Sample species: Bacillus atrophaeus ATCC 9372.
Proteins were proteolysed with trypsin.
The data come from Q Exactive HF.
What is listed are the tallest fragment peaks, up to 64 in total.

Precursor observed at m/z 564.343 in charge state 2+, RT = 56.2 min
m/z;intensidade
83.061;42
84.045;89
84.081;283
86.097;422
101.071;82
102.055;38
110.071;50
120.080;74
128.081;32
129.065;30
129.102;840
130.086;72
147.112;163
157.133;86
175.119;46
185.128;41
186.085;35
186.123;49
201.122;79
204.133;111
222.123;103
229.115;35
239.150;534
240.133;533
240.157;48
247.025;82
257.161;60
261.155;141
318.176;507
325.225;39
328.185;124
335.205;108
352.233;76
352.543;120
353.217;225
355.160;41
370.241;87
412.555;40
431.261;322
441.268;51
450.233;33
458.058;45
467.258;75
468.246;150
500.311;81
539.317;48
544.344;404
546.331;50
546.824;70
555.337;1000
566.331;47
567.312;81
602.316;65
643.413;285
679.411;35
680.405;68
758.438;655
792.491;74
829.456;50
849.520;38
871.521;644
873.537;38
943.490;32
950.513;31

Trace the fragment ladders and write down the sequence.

From precursor m/z 564.343 and charge 2+, the neutral mass comes to 1126.671 Da.

Start at 19.018 (water plus a proton) and follow the y series from the C-terminus:
y1 147.112: +128.094 = K
y2 204.133: +57.021 = G
y3 261.155: +57.022 = G
y4 318.176: +57.021 = G
y5 431.261: +113.085 = L/I
y6 544.344: +113.083 = L/I
y7 643.413: +99.069 = V
y8 758.438: +115.025 = D
y9 871.521: +113.083 = L/I
Remaining mass between the last y ion and MH+: 256.16 = a gap (could be K + Q, in either order)

b ions, from the N-terminus, starting at a proton (1.007):
b2 257.161: +256.154 = a gap (could be K + Q, in either order)
b3 370.241: +113.080 = L/I

What the steps support is <256.154>LDVLLGGGK; they leave the rest open. Read L as L or I.

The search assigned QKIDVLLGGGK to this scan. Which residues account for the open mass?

QK accounts for the 256.154 gap (calc. 256.154).
The peptide's calculated mass is 1126.671 Da.

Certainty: near certain, 99%
Explained peaks: 555.337 [prec-H2O^2]; 129.102 [y(1)-H2O]; 758.438 [y(8)]; 871.521 [y(9)]; 239.150 [b(2)-H2O]; 240.133 [b(2)-NH3]; 318.176 [y(4)]; 86.097 [Imm-L/I]; 544.344 [y(6)]; 431.261 [y(5)]; 643.413 [y(7)]; 84.081 [Imm-K-NH3]; 353.217 [b(3)-NH3]; 147.112 [y(1)]; 468.246 [b(4)-NH3]; 261.155 [y(3)]; 328.185 [internal-IDV]; 204.133 [y(2)]; 84.045 [Imm-Q-NH3]; 370.241 [b(3)]; 101.071 [a(1)]; 567.312 [b(5)-NH3]; 500.311 [y(10)^2]; 201.122 [internal-ID-CO]; 352.233 [b(3)-H2O]; 467.258 [b(4)-H2O]; 792.491 [b(7)-H2O]; 130.086 [y(1)-NH3]; 257.161 [b(2)]; 441.268 [internal-IDVL]; 186.123 [y(2)-H2O]; 566.331 [b(5)-H2O]; 849.520 [b(8)-H2O]; 679.411 [b(6)-H2O]; 229.115 [internal-ID]